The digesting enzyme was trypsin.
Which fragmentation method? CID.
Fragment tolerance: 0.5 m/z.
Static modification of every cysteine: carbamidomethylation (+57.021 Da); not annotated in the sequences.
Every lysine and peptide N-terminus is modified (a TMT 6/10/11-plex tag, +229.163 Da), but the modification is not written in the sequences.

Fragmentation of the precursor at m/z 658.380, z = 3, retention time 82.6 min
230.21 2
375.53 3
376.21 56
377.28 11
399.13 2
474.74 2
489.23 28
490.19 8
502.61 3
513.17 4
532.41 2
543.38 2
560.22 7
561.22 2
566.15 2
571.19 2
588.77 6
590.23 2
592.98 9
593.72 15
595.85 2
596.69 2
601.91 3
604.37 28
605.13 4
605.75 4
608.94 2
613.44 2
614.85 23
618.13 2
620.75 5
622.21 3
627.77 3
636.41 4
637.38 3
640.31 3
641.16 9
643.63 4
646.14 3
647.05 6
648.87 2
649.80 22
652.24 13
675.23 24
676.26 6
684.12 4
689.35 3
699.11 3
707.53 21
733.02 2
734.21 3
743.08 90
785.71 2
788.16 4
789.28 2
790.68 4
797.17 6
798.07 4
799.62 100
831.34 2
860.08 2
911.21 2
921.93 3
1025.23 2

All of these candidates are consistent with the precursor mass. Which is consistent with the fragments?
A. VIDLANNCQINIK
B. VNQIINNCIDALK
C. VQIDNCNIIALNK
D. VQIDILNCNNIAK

Choose B, VNQIINNCIDALK. Counting the matched b and y ions gives 5 for A, 12 for B, 3 for C and 8 for D.

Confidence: very strong
Fragment assignments:
mz,ion
799.62,b12^2
743.08,b11^2
376.21,y1
489.23,y2
675.23,y4
649.80,b9^2
707.53,b10^2
593.72,b8^2
652.24,precursor-18^3
377.28,y1 isotope
641.16,b9-18^2 or b9-17^2
490.19,y2 isotope
560.22,y3
676.26,y4 isotope
588.77,y8^2
684.12,b4
513.17,b7^2
474.74,y6^2
561.22,y3 isotope